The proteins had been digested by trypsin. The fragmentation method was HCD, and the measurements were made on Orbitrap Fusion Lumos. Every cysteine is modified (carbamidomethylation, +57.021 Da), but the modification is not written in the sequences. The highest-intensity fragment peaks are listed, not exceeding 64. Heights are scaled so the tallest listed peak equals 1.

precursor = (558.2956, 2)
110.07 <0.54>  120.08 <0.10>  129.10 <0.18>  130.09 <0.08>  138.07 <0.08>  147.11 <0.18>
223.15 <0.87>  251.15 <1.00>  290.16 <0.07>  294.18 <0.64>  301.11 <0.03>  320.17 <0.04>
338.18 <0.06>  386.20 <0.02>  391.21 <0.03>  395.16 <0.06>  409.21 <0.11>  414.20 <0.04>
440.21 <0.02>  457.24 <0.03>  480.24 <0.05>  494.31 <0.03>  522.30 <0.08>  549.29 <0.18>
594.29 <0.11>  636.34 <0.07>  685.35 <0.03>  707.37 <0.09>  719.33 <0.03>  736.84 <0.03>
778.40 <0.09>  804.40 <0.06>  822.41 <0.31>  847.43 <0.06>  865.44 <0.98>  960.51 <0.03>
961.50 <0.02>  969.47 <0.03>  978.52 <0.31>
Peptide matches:
1. HLSAINADFK (confidence 0.99)
Intensity explained: 95%
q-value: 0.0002
Neutral mass: 1114.577 Da
Residues the ladder does not order: none
Annotation:
110.07 <0.54> [Imm-H]  120.08 <0.10> [Imm-F]  129.10 <0.18> [y1-H2O]  130.09 <0.08> [y1-NH3]  138.07 <0.08> [?]  147.11 <0.18> [y1]
223.15 <0.87> [a2]  251.15 <1.00> [b2]  290.16 <0.07> [?]  294.18 <0.64> [y2]  301.11 <0.03> [int NAD]  320.17 <0.04> [b3-H2O]
338.18 <0.06> [b3]  386.20 <0.02> [int SAIN]  391.21 <0.03> [b4-H2O]  395.16 <0.06> [?]  409.21 <0.11> [b4]  414.20 <0.04> [int INAD]
440.21 <0.02> [?]  457.24 <0.03> [?]  480.24 <0.05> [y4]  494.31 <0.03> [a5]  522.30 <0.08> [b5]  549.29 <0.18> [precursor-H2O^2]
594.29 <0.11> [y5]  636.34 <0.07> [b6]  685.35 <0.03> [?]  707.37 <0.09> [b7]  719.33 <0.03> [?]  736.84 <0.03> [?]
778.40 <0.09> [y7]  804.40 <0.06> [b8-H2O]  822.41 <0.31> [b8]  847.43 <0.06> [y8-H2O]  865.44 <0.98> [y8]  960.51 <0.03> [y9-H2O]
961.50 <0.02> [y9-NH3]  969.47 <0.03> [b9]  978.52 <0.31> [y9]